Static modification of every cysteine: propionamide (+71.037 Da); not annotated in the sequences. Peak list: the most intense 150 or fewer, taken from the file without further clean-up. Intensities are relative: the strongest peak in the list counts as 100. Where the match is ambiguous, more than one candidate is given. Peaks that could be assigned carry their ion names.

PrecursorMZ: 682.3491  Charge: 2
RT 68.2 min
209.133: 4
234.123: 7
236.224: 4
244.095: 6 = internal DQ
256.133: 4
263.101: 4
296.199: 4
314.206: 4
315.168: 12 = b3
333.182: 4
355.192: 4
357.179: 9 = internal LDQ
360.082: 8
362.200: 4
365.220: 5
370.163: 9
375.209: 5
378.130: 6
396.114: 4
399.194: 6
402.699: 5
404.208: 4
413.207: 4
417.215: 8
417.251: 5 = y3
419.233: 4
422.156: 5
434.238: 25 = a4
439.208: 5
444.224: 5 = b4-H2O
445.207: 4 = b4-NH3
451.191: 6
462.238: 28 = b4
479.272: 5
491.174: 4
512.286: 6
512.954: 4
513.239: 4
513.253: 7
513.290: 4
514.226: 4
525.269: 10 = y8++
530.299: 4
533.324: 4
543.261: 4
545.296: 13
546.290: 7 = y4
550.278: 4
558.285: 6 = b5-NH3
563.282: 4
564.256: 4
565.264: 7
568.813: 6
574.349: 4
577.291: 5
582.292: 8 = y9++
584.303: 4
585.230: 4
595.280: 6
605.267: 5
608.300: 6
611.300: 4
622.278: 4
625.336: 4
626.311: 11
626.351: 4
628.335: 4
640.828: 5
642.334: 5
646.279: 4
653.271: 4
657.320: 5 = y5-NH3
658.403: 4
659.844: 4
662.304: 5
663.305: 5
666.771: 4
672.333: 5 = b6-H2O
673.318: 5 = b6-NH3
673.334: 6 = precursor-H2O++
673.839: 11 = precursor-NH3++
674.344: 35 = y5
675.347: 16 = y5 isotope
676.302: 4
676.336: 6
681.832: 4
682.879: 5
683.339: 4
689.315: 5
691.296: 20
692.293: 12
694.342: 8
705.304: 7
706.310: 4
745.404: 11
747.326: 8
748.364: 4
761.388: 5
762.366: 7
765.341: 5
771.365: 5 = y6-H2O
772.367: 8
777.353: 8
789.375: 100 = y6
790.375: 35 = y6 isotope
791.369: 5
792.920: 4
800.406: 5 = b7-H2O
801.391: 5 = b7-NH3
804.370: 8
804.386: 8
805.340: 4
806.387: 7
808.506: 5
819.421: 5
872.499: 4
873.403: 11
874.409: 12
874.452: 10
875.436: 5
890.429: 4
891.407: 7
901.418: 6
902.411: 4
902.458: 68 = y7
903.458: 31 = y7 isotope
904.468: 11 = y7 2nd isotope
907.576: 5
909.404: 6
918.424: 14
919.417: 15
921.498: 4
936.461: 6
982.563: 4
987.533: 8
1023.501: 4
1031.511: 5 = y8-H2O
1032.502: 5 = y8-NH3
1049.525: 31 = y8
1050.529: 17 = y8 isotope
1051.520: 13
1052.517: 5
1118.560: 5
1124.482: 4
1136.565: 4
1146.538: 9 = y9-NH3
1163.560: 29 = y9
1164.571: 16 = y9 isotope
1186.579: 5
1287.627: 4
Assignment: SLNFLDQELER [99%]
Modifications: none
Chemical formula: C59H94N16O21
Error: +4.2 ppm
Intensity explained: 47%
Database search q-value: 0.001
Neutral mass: 1362.684 Da
Termini: one end was not made by the enzyme

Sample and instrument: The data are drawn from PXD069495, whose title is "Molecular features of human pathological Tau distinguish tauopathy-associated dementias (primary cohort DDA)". Sample from Homo sapiens. Conditions of this sample: material: cerebral cortex; clinical group: chronic traumatic encephalopathy; extract: sarkosyl-insoluble fraction. Proteolysis: trypsin. Acquired on timsTOF Pro.